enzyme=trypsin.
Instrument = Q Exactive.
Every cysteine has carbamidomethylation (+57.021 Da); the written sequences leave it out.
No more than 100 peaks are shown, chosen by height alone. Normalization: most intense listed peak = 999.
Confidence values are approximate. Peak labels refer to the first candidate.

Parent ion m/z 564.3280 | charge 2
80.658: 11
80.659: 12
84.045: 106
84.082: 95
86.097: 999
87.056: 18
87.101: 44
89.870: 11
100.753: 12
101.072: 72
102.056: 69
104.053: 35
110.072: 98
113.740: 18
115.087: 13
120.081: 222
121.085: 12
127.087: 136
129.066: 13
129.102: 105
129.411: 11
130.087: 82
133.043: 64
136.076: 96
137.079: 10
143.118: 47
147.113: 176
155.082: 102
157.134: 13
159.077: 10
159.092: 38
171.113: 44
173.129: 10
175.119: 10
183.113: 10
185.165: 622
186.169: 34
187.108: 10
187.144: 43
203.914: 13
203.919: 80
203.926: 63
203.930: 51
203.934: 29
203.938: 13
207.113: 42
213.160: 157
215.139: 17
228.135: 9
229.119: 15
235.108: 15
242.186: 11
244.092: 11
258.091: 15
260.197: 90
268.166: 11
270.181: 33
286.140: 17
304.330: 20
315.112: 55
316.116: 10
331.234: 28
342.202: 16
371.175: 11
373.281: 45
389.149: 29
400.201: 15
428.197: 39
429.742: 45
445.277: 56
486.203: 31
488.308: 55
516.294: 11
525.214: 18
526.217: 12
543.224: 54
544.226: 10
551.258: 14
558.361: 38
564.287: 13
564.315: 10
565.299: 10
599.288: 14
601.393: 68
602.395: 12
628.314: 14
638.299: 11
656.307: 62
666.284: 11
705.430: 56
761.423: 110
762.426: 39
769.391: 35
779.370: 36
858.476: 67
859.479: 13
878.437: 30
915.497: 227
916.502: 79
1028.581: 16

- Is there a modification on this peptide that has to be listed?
  No modification to report.

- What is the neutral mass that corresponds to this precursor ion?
  Using (m/z − 1.00728) × 2, the mass is 1126.641 Da.

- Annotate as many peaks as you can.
  84.08 imm K-NH3, 86.10 imm L/I, 87.10 imm L/I iso1, 127.09 int(GP-CO), 129.10 y1-H2O+, 130.09 y1-NH3+, 133.04 imm C(cam), 143.12 int(LG-CO), 147.11 y1+, 155.08 int(GP), 171.11 int(LG), 185.17 a2+, 186.17 a2+ iso1, 213.16 b2+, 229.12 int(ID), 242.19 a3+, 258.09 int(PC), 260.20 y2+, 268.17 int(LGP), 270.18 b3+, 315.11 int(GPC), 316.12 int(GPC) iso1, 342.20 int(IDI), 371.18 int(PCI), 373.28 y3+, 389.15 int(CID), 428.20 int(LGPC), 429.74 y7++, 486.20 int(PCID), 488.31 y4+, 599.29 int(PCIDI), 601.39 y5+, 602.40 y5+ iso1, 761.42 y6+, 762.43 y6+ iso1, 858.48 y7+, 859.48 y7+ iso1, 915.50 y8+, 916.50 y8+ iso1, 1028.58 y9+

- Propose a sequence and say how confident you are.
  #1 VLGPCIDILK (confidence 99%)